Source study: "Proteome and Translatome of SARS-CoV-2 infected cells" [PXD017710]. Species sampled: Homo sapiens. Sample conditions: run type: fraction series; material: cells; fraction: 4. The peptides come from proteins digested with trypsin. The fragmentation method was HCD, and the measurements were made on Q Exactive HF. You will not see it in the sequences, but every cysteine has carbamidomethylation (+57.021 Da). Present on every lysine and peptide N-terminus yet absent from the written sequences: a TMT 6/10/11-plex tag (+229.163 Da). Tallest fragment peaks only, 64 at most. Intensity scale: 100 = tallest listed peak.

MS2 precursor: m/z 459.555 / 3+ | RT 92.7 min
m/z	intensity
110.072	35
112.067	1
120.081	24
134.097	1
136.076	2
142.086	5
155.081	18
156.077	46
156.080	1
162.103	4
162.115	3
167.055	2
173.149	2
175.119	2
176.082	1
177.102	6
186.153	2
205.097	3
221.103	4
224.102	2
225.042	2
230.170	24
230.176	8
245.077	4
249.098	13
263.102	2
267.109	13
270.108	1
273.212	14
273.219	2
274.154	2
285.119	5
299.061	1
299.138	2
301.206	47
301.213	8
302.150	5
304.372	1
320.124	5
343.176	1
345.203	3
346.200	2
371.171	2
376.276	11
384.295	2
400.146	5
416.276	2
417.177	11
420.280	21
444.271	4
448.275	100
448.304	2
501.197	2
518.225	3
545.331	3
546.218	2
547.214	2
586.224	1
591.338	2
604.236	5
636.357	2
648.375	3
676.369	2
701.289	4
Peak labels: y1 (156.077) | y2 (285.119) | y3 (400.146) | y4 (547.214) | y5 (604.236) | y6 (701.289) | b1 (301.206) | b2 (448.275) | b3 (545.331) | b4 (676.369) | y2-18 (267.109) | y5-18 (586.224) | a1 (273.212) | a2 (420.280) | a4 (648.375) | internal PG (155.081) | internal GF-28 (177.102) | internal GF (205.097) | internal DE (245.077) | internal FD (263.102) | internal PGF (302.150) | internal GFD (320.124) | internal PGFD (417.177) | internal PGFDE (546.218) | Imm-H (110.072) | Imm-F (120.081) | tag ion (230.170)
First choice: AFPMPGFDEH
Conf.: 0.99
Matched intensity: 79% | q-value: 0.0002 | Protein: Serine hydroxymethyltransferase, mitochondrial (SHMT2, P34897) | Organism: Homo sapiens | Measured neutral mass: 1375.643 Da